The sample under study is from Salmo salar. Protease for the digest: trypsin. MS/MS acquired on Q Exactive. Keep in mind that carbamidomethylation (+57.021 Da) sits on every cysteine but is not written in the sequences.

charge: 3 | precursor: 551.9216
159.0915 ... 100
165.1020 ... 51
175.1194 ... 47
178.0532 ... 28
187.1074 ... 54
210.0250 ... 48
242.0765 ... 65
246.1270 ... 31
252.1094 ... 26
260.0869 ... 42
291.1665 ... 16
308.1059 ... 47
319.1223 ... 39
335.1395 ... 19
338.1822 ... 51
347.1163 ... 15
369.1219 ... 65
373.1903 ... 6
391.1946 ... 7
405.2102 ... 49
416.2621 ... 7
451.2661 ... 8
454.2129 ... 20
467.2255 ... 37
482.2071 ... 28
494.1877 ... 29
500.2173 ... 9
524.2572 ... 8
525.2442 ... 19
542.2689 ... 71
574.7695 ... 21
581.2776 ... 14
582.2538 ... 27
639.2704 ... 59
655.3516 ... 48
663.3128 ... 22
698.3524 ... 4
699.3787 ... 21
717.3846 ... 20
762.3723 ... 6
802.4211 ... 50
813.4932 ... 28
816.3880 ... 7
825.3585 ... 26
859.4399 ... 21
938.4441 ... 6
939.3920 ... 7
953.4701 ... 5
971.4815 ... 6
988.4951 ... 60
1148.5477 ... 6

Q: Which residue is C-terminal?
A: Lysine, i.e. K.

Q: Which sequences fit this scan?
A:
  GSDVFCWFIHNSGK: very high

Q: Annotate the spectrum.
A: 291.1665: y3, 405.2102: y4, 542.2689: y5, 655.3516: y6, 802.4211: y7, 988.4951: y8, 574.7695: y9^2, 260.0869: b3, 187.1074: y2-NH3, 524.2572: y5-H2O, 525.2442: y5-NH3, 971.4815: y8-NH3, 242.0765: b3-H2O, 252.1094: int(HN), 308.1059: int(FC), 319.1223: int(CW-CO), 347.1163: int(CW), 494.1877: int(FCW), 159.0915: imm. W